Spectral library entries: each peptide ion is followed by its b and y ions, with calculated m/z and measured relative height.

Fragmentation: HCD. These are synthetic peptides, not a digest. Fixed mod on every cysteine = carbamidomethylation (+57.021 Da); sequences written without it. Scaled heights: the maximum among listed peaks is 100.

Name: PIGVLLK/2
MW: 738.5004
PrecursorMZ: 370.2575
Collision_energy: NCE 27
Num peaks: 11
147.113 29 y1+
211.144 19 b2+
260.197 23 y2+
268.166 10 b3+
367.234 22 b4+
373.281 13 y3+
472.349 4 y4+
480.318 20 b5+
529.371 100 y5+
593.402 2 b6+
642.455 58 y6+

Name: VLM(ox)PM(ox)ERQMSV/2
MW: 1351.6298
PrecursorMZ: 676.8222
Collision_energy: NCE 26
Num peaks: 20
118.086 1 y1+
205.118 5 y2+
213.160 15 b2+
336.159 1 y3+
360.195 24 b3+
448.702 1 y7++
497.228 14 y8++
509.246 4 b8++
570.746 30 y9++
574.767 5 b9++
618.283 6 b10++
620.318 3 y5+
627.288 5 y10++
749.361 2 y6+
889.427 1 b7+
896.396 2 y7+
993.449 100 y8+
1017.486 2 b8+
1140.485 12 y9+
1148.526 2 b9+

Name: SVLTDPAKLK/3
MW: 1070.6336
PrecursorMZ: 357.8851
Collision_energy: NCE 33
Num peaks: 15
147.113 26 y1+
187.108 23 b2+
260.197 16 y2+
278.694 26 y5++
300.192 2 b3+
336.208 3 y6++
386.732 2 y7++
388.292 19 y3+
401.239 1 b4+
443.274 1 y8++
459.329 18 y4+
556.382 100 y5+
671.409 19 y6+
772.456 19 y7+
885.540 1 y8+

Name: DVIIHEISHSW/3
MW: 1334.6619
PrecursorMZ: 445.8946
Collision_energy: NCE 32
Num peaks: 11
205.097 45 y1+
215.103 26 b2+
292.129 51 y2+
429.188 15 y3+
448.206 100 y7++
504.749 24 y8++
516.220 20 y4+
561.291 14 y9++
629.304 15 y5+
758.347 32 y6+
895.406 30 y7+

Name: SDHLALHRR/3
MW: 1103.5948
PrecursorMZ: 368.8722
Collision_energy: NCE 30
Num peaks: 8
175.119 60 y1+
291.185 8 y4++
326.704 50 y5++
340.125 8 b3+
383.246 100 y6++
451.775 51 y7++
509.289 6 y8++
652.400 8 y5+

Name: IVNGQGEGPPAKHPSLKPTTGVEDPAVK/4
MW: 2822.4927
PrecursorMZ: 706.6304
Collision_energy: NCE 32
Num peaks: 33
147.113 14 y1+
213.160 41 b2+
246.181 11 y2+
317.218 2 y3+
327.203 11 b3+
384.224 5 b4+
414.271 100 y4+
512.283 3 b5+
513.619 3 y15+++
529.298 3 y5+
557.293 10 y11++
621.340 6 y12++
658.341 8 y6+
690.385 5 y20+++
698.347 6 b7+
709.392 8 y21+++
752.406 4 y22+++
769.925 22 y15++
771.413 24 y23+++
804.084 3 b24+++
814.430 16 y8+
833.106 18 y25+++
838.454 8 y16++
860.114 5 b26+++
871.121 31 y26+++
904.143 10 y27+++
915.478 9 y9+
986.547 4 y19++
1016.526 7 y10+
1035.073 8 y20++
1063.584 8 y21++
1113.579 31 y11+
1156.616 6 y23++

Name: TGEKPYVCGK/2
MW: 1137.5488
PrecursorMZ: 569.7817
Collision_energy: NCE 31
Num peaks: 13
147.113 42 y1+
159.076 14 b2+
204.134 15 y2+
288.119 10 b3+
364.165 21 y3+
426.226 18 y7++
463.233 7 y4+
519.258 12 y9++
626.297 6 y5+
676.330 8 b6+
723.349 100 y6+
775.398 10 b7+
851.444 13 y7+

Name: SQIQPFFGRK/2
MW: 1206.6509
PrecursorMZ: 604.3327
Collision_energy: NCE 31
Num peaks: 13
147.113 16 y1+
216.098 75 b2+
329.182 23 b3+
360.235 3 y3+
376.216 7 y6++
457.241 4 b4+
496.787 3 y8++
507.304 3 y4+
654.372 4 y5+
751.425 100 y6+
879.484 30 y7+
992.568 25 y8+
1061.553 7 b9+

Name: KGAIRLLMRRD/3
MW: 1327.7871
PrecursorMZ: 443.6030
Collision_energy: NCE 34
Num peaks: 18
134.045 14 y1+
186.124 4 b2+
223.627 3 y3++
257.161 1 b3+
263.677 3 b5++
289.147 4 y4++
290.146 13 y2+
345.689 2 y5++
370.245 3 b4+
376.761 2 b7++
402.231 12 y6++
442.281 2 b8++
480.282 2 y7++
520.331 10 b9++
536.824 4 y8++
572.343 14 y9++
600.853 100 y10++
803.456 2 y6+

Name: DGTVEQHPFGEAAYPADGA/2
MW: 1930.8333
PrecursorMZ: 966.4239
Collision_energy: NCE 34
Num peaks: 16
147.076 4 y2+
173.056 3 b2+
262.103 9 y3+
274.103 6 b3+
333.140 4 y4+
430.193 100 y5+
502.214 5 b5+
593.257 12 y6+
599.262 5 b11++
630.273 3 b6+
767.332 24 b7+
1011.453 3 b9+
1197.517 6 b11+
1268.554 5 b12+
1339.591 16 b13+
1502.655 4 b14+

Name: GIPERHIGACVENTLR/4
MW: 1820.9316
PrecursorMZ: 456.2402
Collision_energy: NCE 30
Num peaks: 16
171.113 21 b2+
175.119 33 y1+
268.166 3 b3+
288.203 20 y2+
345.688 5 b6++
389.251 23 y3+
430.741 4 b8++
466.259 22 b9++
503.294 100 y4+
546.274 77 b10++
551.283 5 y14+++
595.809 19 b11++
632.336 30 y5+
660.330 3 b12++
690.368 10 b6+
803.452 3 b7+